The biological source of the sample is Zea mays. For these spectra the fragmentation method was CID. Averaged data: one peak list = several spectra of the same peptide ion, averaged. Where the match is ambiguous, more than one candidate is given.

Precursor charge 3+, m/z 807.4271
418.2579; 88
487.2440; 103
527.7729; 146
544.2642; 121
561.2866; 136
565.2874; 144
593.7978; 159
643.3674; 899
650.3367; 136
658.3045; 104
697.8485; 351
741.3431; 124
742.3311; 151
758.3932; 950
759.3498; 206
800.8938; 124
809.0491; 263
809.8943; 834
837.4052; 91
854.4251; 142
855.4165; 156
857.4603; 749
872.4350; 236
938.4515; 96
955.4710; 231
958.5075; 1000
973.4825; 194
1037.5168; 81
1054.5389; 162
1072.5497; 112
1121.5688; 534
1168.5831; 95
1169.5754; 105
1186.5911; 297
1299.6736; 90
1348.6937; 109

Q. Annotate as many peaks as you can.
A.
y4	418.26
b5	544.26
y10^2	561.29
y6	643.37
b6	658.30
b7-18	741.34
b7-17	742.33
y7	758.39
b7	759.35
b8-18	854.43
b8-17	855.42
y8	857.46
b8	872.44
b9-18	955.47
y9	958.51
b9	973.48
b10-18	1054.54
b10	1072.55
y10	1121.57
b12-18	1168.58
b12-18+i	1169.58
b12	1186.59
b13	1299.67
y13	1348.69

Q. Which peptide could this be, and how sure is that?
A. LSTNQNTLTVGGLYTVDPQTAVK (prob. 99%)

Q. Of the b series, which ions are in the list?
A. b5, b6, b7, b8, b9, b10, b12 and b13.

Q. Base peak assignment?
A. m/z: 958.5075 | Ion: y9 | Description: the last 9 residues (TVDPQTAVK), charge 1+